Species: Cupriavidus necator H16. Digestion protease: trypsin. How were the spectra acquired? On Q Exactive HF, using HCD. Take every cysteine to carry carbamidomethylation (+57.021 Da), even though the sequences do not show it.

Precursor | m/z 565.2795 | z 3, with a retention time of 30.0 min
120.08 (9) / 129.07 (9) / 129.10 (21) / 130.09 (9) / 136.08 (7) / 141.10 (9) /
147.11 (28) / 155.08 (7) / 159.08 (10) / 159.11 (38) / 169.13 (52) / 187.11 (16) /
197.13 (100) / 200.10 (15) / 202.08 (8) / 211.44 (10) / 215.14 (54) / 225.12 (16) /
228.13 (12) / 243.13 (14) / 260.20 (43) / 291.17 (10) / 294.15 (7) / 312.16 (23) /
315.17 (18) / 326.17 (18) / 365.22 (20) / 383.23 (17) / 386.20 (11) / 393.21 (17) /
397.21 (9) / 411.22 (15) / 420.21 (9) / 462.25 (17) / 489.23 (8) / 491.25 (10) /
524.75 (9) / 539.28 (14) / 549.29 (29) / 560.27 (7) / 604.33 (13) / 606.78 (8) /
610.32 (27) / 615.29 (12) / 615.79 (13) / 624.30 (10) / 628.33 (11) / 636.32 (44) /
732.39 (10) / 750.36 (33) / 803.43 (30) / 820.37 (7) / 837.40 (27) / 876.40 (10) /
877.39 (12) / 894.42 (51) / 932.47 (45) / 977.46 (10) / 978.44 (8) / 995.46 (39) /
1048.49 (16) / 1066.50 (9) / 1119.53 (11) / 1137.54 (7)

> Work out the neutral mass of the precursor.
M = (m/z − 1.00728) × 3 = 1692.817 Da.

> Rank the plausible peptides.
{"ELSVQAATGSNSSSDLK": 0.99}

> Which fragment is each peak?
215.14 is a2; 894.42 is y9; 636.32 is y6; 260.20 is y2; 995.46 is y10; 159.11 is SV-28 internal; 750.36 is y7; 549.29 is y5; 147.11 is y1; 837.40 is y8; 610.32 is b6-18; 312.16 is b3-18; 129.10 is y1-18; 315.17 is SVQ internal; 462.25 is y4; 225.12 is b2-18; 1048.49 is y11-18; 187.11 is SV internal; 200.10 is QA internal; 411.22 is b4-18; 539.28 is b5-18; 243.13 is b2; 228.13 is VQ internal; 877.39 is y9-17; 628.33 is b6; 386.20 is SVQA internal; 1119.53 is y12-18; 977.46 is y10-18; 876.40 is y9-18; 624.30 is y13-18(2+); 159.08 is TG internal; 1066.50 is y11; 130.09 is y1-17; 524.75 is y11-18(2+); 978.44 is y10-17; 202.08 is SN internal; 489.23 is y10-18(2+); 1137.54 is y12; 560.27 is y12-18(2+); 820.37 is y8-17

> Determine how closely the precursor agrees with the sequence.
The computed m/z is 565.2795; the error is therefore 0.0 ppm.

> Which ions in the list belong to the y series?
y1, y2, y4, y5, y6, y7, y8, y9, y10, y11 and y12.

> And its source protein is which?
Flagellin (fliC, Q0JYN2), residues 94 to 110.